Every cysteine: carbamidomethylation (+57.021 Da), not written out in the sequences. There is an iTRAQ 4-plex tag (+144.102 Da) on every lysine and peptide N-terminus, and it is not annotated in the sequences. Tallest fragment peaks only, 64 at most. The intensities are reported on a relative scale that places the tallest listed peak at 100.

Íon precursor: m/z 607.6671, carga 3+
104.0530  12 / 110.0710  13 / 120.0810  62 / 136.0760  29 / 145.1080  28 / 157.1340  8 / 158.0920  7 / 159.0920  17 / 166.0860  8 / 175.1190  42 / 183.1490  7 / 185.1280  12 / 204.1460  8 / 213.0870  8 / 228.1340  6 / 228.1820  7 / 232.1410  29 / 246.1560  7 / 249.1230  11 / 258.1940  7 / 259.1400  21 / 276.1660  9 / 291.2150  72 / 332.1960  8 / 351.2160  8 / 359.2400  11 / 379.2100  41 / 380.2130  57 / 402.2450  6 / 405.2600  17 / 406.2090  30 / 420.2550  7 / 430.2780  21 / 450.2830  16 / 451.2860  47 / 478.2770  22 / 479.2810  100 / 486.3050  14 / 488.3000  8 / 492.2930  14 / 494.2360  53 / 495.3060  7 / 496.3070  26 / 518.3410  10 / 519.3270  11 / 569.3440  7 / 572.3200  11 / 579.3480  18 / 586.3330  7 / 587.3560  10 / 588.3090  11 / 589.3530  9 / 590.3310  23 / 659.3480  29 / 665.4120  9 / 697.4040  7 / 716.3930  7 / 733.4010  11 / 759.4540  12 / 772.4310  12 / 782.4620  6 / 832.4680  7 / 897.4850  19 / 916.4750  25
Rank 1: FLTYLDMQFLNK
Confidence in the match: confident
Alternatives: none
Modifications: only the fixed ones | Precursor error: +0.5 ppm | Protein's organism: Mus musculus | Measured neutral mass: 1819.979 Da | Order taken from the database: F1-L2, T3-L5, M7-Q8, L10-N11
Assigned peaks: 104.0530 = immonium M; 120.0810 = immonium F; 136.0760 = immonium Y; 145.1080 = intact tag; 291.2150 = y1; 405.2600 = b2; 488.3000 = b3-H2O; 518.3410 = y3; 665.4120 = y4; 782.4620 = b5; 897.4850 = b6

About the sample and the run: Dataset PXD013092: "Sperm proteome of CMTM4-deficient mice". The sample comes from Mus musculus. Recorded for this sample: material: sperm; itraq mix: Cmtm4 knockout and wild type. Proteolytic enzyme: trypsin. Instrument: Q Exactive.